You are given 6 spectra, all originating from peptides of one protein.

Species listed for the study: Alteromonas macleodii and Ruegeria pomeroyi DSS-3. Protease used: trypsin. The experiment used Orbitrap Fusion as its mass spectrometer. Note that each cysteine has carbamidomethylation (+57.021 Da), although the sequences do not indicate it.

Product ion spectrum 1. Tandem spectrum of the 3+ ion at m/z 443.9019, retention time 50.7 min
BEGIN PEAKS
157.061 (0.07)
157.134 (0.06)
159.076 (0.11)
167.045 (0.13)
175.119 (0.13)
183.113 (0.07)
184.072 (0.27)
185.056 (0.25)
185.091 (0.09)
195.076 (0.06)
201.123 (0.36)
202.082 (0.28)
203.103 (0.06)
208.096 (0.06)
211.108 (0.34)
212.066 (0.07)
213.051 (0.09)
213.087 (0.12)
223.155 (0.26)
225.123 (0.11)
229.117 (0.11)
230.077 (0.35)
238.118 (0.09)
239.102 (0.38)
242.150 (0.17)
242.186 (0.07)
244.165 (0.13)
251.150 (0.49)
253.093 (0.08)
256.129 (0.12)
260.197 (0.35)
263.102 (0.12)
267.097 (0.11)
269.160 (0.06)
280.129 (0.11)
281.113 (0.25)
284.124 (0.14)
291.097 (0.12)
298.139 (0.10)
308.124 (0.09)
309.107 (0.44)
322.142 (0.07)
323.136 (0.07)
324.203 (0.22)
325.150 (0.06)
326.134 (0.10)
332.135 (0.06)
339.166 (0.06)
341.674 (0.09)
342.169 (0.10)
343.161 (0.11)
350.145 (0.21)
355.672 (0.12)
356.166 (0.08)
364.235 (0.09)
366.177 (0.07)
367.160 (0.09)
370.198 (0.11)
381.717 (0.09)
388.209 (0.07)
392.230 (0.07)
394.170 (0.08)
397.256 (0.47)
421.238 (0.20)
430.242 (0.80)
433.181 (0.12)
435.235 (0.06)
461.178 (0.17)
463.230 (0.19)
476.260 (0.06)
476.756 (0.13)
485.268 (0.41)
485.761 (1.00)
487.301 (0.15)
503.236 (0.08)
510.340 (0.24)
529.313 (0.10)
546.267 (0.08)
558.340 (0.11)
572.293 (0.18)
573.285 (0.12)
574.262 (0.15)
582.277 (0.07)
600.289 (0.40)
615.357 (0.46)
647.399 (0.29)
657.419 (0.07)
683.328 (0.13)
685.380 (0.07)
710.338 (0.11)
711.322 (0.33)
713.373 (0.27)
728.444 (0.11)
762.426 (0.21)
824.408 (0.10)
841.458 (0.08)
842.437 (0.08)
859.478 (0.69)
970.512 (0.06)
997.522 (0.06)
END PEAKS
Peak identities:
202.082: a2
212.066: b2-H2O
213.051: b2-NH3
230.077: b2
242.186: y2-H2O
260.197: y2
324.203: y5^2
325.150: b3-H2O
326.134: b3-NH3
343.161: b3
350.145: int. PDH
364.235: int. LHI
366.177: int. DHL
381.717: y6^2
388.209: int. HLH
397.256: y3
421.238: y7-H2O^2
430.242: y7^2
463.230: int. PDHL
485.268: y8-H2O^2
485.761: y8-NH3^2
503.236: int. DHLH
510.340: y4
600.289: int. PDHLH
647.399: y5
713.373: int. PDHLHI
762.426: y6
859.478: y7
970.512: y8-NH3
Top hit: NDLQPDHLHIK
Estimated probability: 99%
Competing matches: none found

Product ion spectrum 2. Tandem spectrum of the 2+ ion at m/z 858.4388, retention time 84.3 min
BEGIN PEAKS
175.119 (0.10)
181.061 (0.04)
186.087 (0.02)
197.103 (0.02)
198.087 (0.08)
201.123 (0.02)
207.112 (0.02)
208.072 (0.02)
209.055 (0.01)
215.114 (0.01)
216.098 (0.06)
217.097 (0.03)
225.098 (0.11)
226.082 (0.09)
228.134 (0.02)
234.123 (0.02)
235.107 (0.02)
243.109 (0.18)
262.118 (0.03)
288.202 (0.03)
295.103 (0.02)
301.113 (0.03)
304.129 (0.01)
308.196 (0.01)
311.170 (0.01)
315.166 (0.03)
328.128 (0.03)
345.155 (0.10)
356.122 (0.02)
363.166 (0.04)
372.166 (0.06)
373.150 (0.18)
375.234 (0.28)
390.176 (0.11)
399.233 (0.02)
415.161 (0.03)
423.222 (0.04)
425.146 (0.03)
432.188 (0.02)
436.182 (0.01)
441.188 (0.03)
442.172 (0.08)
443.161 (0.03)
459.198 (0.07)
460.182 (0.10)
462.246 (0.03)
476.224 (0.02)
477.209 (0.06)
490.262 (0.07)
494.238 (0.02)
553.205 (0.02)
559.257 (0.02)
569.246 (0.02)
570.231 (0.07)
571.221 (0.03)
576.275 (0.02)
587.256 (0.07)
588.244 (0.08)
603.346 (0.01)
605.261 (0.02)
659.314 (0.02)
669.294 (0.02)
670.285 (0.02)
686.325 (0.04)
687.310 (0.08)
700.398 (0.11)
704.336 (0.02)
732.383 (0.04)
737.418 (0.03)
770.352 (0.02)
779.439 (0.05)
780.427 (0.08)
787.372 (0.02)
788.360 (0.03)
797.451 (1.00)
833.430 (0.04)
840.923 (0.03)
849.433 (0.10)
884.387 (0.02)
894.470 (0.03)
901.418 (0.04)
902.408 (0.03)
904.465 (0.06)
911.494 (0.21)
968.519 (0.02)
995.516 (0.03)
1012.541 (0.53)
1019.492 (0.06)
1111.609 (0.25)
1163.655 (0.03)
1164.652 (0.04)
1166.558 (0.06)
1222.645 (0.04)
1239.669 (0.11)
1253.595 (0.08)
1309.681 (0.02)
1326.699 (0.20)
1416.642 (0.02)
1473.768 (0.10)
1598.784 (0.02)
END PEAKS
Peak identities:
175.119: y1
198.087: int. SQ-H2O
201.123: int. VT
207.112: int. FS-CO
215.114: a2
216.098: int. SQ
217.097: int. FS-H2O
225.098: b2-H2O
226.082: b2-NH3
228.134: int. QV
234.123: int. NF-CO
235.107: int. FS
243.109: b2
262.118: int. NF
288.202: y2
308.196: int. PPI
315.166: int. SQV
345.155: int. FSQ-H2O
363.166: int. FSQ
372.166: b3-H2O
373.150: b3-NH3
375.234: y3
390.176: b3
399.233: y7^2
423.222: int. PPID
459.198: b4-H2O
460.182: b4-NH3
477.209: b4
490.262: y4
587.256: b5-H2O
588.244: b5-NH3
603.346: y5
686.325: b6-H2O
687.310: b6-NH3
700.398: y6
704.336: b6
779.439: y7-H2O
780.427: y7-NH3
787.372: b7-H2O
788.360: b7-NH3
797.451: y7
849.433: prec-H2O^2
894.470: y8-NH3
901.418: b8-H2O
902.408: b8-NH3
911.494: y8
995.516: y9-NH3
1012.541: y9
1111.609: y10
1222.645: y11-NH3
1239.669: y11
1309.681: y12-NH3
1326.699: y12
1473.768: y13
Top hit: QNFSQVTNPPIDSLR
Estimated probability: 99%
Competing matches: none found

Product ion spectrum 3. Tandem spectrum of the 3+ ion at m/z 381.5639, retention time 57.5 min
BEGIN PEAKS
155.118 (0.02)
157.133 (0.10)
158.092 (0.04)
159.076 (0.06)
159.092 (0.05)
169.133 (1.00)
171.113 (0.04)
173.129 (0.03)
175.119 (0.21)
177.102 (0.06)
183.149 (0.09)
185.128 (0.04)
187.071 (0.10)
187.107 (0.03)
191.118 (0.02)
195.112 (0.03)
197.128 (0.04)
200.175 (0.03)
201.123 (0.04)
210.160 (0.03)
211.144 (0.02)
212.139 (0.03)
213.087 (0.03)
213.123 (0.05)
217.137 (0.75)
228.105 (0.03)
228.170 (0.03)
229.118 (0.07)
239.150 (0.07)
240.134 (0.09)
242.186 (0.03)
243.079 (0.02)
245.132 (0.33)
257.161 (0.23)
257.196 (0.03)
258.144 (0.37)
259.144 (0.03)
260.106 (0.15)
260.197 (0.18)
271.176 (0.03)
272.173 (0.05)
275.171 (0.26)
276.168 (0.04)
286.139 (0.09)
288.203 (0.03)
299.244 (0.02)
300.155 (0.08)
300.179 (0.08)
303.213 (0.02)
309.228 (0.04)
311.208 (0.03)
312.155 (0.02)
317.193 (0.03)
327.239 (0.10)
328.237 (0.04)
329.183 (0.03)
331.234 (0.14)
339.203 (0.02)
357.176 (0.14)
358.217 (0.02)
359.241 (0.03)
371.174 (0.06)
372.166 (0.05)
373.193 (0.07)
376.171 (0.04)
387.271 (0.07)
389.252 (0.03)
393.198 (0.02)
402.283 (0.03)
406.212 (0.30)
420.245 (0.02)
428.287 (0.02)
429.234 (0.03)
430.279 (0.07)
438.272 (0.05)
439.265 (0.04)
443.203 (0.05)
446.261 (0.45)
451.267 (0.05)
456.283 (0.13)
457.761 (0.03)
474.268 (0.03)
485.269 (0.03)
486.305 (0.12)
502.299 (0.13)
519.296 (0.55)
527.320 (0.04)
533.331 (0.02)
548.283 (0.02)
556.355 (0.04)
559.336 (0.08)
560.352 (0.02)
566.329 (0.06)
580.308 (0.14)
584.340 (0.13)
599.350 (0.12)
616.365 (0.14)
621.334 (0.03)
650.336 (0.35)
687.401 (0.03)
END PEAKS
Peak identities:
155.118: b3-H2O^2
200.175: a2
210.160: b2-H2O
211.144: b2-NH3
228.170: b2
242.186: y2-H2O
260.197: y2
286.139: int. GID
299.244: a3
300.155: int. VEA
309.228: b3-H2O
327.239: b3
331.234: y3
357.176: int. VEAG
428.287: a4
429.234: y4-NH3
438.272: b4-H2O
446.261: y4
456.283: b4
527.320: b5
566.329: b6-H2O
584.340: b6
616.365: y6
687.401: y7
Top hit: KVVEAGIDALK
Estimated probability: 99%
Competing matches: none found

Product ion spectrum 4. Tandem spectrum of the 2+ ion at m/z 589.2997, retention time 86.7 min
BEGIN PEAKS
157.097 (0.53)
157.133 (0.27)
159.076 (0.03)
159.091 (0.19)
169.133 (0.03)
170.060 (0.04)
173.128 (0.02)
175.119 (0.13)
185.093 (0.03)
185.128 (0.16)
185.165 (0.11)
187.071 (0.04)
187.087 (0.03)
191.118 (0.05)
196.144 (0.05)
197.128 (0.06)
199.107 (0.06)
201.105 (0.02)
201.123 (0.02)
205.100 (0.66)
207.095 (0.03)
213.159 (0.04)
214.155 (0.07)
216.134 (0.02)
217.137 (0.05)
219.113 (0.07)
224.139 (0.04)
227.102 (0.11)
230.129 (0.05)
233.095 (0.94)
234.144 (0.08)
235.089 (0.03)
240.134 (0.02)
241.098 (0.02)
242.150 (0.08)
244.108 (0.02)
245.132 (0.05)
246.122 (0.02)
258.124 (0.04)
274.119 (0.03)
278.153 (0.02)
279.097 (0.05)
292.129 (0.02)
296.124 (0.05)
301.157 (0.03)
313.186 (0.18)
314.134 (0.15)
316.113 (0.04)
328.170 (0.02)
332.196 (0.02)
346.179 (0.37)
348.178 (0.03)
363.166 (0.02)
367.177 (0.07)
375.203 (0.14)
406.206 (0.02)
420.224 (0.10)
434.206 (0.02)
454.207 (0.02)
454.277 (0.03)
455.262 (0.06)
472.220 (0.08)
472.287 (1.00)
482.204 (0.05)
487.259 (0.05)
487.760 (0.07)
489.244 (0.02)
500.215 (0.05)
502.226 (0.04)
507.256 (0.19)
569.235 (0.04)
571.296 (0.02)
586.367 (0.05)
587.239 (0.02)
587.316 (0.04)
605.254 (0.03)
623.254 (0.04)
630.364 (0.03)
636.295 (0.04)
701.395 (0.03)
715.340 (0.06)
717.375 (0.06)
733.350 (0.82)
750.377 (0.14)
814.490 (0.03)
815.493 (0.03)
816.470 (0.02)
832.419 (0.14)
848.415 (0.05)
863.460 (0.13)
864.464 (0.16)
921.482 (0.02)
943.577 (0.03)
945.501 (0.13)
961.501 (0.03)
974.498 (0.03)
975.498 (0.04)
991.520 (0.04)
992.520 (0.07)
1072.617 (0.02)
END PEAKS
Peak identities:
159.091: imm(W)
205.100: a2
216.134: y2-H2O
233.095: b2
234.144: y2
296.124: int. PES-H2O
314.134: int. PES
328.170: b3-H2O
346.179: b3
367.177: y6^2
420.224: y3
489.244: y4-H2O
500.215: int. PESW
507.256: y4
636.295: y5
715.340: y6-H2O
733.350: y6
832.419: y7
945.501: y8
Top hit: TMLVPESWSK
Estimated probability: 99%
Competing matches: none found
Probably mixed in: ALQLYDPSLR/2 at m/z 588.32, with y1 175.119, b2 185.128, b3 313.186, y4 472.287, y5 587.316, y6 750.377, y7 863.460, y8 991.520

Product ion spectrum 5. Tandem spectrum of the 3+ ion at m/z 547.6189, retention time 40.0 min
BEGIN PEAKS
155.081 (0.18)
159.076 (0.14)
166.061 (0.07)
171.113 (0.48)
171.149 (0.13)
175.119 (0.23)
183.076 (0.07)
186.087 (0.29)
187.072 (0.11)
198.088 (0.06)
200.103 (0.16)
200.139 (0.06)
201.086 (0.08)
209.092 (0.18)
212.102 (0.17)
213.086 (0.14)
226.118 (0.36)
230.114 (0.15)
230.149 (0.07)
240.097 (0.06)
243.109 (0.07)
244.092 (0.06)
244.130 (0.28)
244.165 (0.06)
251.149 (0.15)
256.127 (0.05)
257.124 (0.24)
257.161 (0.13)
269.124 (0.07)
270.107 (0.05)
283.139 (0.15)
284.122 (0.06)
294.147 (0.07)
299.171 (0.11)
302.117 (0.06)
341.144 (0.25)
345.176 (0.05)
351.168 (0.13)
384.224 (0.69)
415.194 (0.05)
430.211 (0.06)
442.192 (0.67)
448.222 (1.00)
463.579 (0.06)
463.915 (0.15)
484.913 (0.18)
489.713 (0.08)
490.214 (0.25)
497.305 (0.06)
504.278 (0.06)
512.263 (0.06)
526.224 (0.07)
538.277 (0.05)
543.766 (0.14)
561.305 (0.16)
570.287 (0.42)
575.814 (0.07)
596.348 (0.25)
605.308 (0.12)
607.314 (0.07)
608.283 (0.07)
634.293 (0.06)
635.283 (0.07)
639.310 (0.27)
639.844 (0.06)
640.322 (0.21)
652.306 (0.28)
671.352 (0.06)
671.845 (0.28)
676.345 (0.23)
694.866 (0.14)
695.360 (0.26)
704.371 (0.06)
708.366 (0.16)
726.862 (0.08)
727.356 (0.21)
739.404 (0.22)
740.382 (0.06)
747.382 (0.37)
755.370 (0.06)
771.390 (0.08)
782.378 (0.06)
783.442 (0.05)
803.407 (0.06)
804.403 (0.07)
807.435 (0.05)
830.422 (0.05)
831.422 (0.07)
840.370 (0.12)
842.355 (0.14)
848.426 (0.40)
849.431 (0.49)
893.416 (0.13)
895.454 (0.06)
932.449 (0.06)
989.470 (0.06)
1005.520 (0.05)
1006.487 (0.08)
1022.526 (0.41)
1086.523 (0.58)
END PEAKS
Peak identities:
171.113: b2
230.149: y2-CH4SO
243.109: int. GGQ
244.092: int. GEG
257.124: int. AQG
257.161: int. GAK
284.122: int. PGE
294.147: y2
299.171: b3
302.117: int. PGM(ox)
341.144: int. PGEG
351.168: y3
384.224: y4-CH4SO
430.211: y4-H2O
448.222: y4
497.305: y5-CH4SO
526.224: int. PGEGGQ
543.766: y11^2
561.305: y5
639.844: y14-CH4SO^2
671.845: y14^2
726.862: y15-H2O^2
727.356: y15-NH3^2
739.404: y8-CH4SO
771.390: y16^2
803.407: y8
895.454: b10
932.449: y9
989.470: y10
1022.526: y11-CH4SO
1086.523: y11
Top hit: VAQGAKPGEGGQLPGM(ox)K
Estimated probability: 99%
Competing matches: none found
Probably mixed in: DKTAAMEAVR/2 at m/z 546.28, with y1 175.119, b2 244.130, b3 345.176, y5 605.308, y6 676.345, y7 747.382, y8 848.426

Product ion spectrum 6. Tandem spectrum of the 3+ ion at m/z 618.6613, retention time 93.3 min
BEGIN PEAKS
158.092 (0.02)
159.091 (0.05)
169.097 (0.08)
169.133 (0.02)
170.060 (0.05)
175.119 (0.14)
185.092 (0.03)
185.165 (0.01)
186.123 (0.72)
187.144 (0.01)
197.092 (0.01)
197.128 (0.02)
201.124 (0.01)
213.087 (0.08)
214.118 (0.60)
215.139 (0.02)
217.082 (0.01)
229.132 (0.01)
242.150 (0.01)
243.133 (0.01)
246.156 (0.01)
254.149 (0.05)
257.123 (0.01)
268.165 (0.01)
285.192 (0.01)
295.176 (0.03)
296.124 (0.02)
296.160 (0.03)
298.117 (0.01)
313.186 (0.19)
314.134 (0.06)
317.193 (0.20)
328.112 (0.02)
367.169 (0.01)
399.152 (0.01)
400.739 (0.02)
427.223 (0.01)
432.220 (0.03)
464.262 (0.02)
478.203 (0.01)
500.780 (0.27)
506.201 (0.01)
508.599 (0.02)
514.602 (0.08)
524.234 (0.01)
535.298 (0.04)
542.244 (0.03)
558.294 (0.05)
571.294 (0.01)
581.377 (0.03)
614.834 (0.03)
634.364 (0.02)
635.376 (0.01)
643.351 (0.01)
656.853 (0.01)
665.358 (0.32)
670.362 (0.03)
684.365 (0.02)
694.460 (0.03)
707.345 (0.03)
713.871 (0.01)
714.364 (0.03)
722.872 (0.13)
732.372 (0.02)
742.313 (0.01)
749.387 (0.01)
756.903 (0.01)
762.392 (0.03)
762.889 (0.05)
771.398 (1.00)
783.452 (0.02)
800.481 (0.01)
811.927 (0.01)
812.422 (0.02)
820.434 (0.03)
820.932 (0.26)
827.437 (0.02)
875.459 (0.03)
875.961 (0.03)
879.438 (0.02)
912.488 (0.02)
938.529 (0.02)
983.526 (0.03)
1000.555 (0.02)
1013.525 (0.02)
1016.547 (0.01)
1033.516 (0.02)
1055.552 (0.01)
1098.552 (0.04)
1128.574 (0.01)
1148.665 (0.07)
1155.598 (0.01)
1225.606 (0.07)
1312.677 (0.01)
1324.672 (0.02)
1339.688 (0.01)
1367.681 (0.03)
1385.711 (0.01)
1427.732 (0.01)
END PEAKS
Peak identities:
158.092: y1-NH3
169.133: int. VP-CO
175.119: y1
185.092: int. PD-CO
186.123: a2
187.144: int. TL-CO
197.092: b2-NH3
197.128: int. VP
213.087: int. PD
214.118: b2
215.139: int. TL
217.082: int. DT
229.132: y2-NH3
243.133: int. EI
246.156: y2
285.192: a3
295.176: b3-H2O
296.124: int. PDT-H2O
296.160: b3-NH3
313.186: b3
314.134: int. PDT
317.193: y3
400.739: y7^2
432.220: y4
500.780: y9^2
514.602: y14^3
542.244: int. PDTLD
558.294: y10^2
571.294: y5-NH3
614.834: y11^2
665.358: y12^2
670.362: y6-NH3
713.871: y13-H2O^2
714.364: y13-NH3^2
722.872: y13^2
762.392: y14-H2O^2
762.889: y14-NH3^2
771.398: y14^2
783.452: y7-NH3
811.927: y15-H2O^2
812.422: y15-NH3^2
820.932: y15^2
912.488: y8-NH3
983.526: y9-NH3
1000.555: y9
1098.552: y10-NH3
1312.677: y12-NH3
Top hit: NVVPDTLDAEIVRDAAR
Estimated probability: 99%
Competing matches: none found
Probably mixed in: WQAEGHPIEDLPPVIR/3 at m/z 619.66, with y5 581.377, y6 694.460, y8 938.529, y10 1148.665

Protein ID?
Glutamate synthase [NADPH] large chain (gltB, Q5LLZ6, Ruegeria pomeroyi).